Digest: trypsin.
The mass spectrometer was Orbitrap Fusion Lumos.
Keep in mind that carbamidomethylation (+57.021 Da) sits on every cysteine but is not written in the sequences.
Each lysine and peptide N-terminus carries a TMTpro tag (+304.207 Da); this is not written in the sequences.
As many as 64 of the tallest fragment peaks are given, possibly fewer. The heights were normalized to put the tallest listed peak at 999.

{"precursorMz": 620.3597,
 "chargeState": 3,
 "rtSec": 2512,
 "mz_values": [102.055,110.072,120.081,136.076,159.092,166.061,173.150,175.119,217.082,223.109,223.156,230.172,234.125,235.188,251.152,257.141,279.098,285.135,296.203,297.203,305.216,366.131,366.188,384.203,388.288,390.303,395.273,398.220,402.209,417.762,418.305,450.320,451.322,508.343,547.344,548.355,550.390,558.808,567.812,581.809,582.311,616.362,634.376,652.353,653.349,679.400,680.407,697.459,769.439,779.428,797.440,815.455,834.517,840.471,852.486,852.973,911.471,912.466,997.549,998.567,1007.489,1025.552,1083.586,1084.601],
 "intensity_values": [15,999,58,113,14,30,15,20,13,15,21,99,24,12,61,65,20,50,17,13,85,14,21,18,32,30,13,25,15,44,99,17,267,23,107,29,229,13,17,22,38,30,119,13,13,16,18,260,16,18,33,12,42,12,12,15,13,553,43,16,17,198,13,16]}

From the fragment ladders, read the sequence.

The precursor is at m/z 620.3597, its charge is 3+, and its neutral mass is 1858.057 Da.

y series, reading in from the C-terminus, initial value water plus a proton (19.018):
y1 451.322: +432.304 = K(+304.21)
y2 550.390: +99.068 = V
y3 697.459: +147.069 = F
y4 834.517: +137.058 = H
Final y -> MH+: 1024.55 = residues not identified by this step

b series, reading in from the N-terminus, initial value a proton (1.007):
b1 418.305: +417.298 = L/I with the terminal +304.21
b2 547.344: +129.039 = E
b3 634.376: +87.032 = S
b4 797.440: +163.064 = Y
b5 912.466: +115.026 = D
b6 1025.552: +113.086 = L/I

The matched sequence, IESYDLHFVK, has a theoretical mass of 1858.049 Da. Note that the steps do not separate L from I.

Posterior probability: 0.99
Ion assignments: 102.055 immonium E, 110.072 immonium H, 120.081 immonium F, 136.076 immonium Y, 217.082 internal ES, 223.156 internal LH-CO, 251.152 internal LH, 257.141 internal HF-CO, 279.098 internal YD, 285.135 internal HF, 305.216 cleaved tag, 366.131 internal SYD, 384.203 internal HFV, 390.303 a1, 398.220 internal LHF, 417.762 y4++, 418.305 b1, 451.322 y1, 547.344 b2, 550.390 y2, 581.809 b7++, 616.362 b3-H2O, 634.376 b3, 697.459 y3, 779.428 b4-H2O, 797.440 b4, 834.517 y4, 912.466 b5, 1025.552 b6